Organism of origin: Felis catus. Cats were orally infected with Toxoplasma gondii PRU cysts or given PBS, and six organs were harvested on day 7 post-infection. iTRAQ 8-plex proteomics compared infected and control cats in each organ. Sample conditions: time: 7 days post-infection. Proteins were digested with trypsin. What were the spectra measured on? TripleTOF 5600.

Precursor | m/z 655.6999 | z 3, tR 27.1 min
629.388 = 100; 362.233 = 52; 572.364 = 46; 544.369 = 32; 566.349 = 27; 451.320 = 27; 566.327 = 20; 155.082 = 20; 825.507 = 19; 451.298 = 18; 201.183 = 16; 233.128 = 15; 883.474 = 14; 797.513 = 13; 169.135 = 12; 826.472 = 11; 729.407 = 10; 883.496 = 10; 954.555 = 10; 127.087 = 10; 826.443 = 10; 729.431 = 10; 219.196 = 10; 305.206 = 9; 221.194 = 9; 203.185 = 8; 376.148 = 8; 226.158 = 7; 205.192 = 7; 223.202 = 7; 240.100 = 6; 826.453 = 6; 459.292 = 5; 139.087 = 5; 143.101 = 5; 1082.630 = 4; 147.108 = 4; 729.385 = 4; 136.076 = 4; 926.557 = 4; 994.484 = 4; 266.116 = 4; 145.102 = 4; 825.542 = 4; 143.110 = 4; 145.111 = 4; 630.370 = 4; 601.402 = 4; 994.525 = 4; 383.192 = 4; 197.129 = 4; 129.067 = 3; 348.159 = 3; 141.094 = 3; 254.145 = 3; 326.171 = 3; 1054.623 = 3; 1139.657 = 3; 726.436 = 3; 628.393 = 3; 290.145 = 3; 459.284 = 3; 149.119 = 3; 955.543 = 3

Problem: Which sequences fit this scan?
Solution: [iTRAQ8plex]-GPIGPVEQGPYDK[iTRAQ8plex] (99%)

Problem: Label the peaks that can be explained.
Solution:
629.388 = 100 b4; 362.233 = 52 b1; 572.364 = 46 b3; 544.369 = 32 a3; 566.349 = 27 y2; 451.320 = 27 y1; 566.327 = 20 ?; 155.082 = 20 int. GP; 825.507 = 19 b6; 451.298 = 18 ?; 201.183 = 16 ?; 233.128 = 15 ?; 883.474 = 14 y5; 797.513 = 13 a6; 169.135 = 12 ?; 826.472 = 11 ?; 729.407 = 10 y3; 883.496 = 10 ?; 954.555 = 10 b7; 127.087 = 10 int. GP-28; 826.443 = 10 ?; 729.431 = 10 ?; 219.196 = 10 ?; 305.206 = 9 ?; 221.194 = 9 ?; 203.185 = 8 ?; 376.148 = 8 int. PYD; 226.158 = 7 y1(2+); 205.192 = 7 ?; 223.202 = 7 ?; 240.100 = 6 ?; 826.453 = 6 y4; 459.292 = 5 ?; 139.087 = 5 ?; 143.101 = 5 ?; 1082.630 = 4 b8; 147.108 = 4 ?; 729.385 = 4 ?; 136.076 = 4 imm Y; 926.557 = 4 a7; 994.484 = 4 ?; 266.116 = 4 ?; 145.102 = 4 ?; 825.542 = 4 ?; 143.110 = 4 ?; 145.111 = 4 ?; 630.370 = 4 ?; 601.402 = 4 ?; 994.525 = 4 y6-17; 383.192 = 4 int. GPVE; 197.129 = 4 int. PV; 129.067 = 3 ?; 348.159 = 3 ?; 141.094 = 3 ?; 254.145 = 3 ?; 326.171 = 3 int. PVE; 1054.623 = 3 ?; 1139.657 = 3 b9; 726.436 = 3 b5; 628.393 = 3 ?; 290.145 = 3 ?; 459.284 = 3 b2; 149.119 = 3 ?; 955.543 = 3 ?

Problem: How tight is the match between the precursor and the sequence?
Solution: Using the theoretical m/z of 655.7016, one obtains an error of -2.5 ppm.

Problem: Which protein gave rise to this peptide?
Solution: Chloride channel CLIC-like protein 1 (CLCC1, A0ABI7ZH99), residues 402 to 414.

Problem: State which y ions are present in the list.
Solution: y1, y2, y3, y4 and y5.

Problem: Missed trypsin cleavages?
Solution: Missed cleavages: none.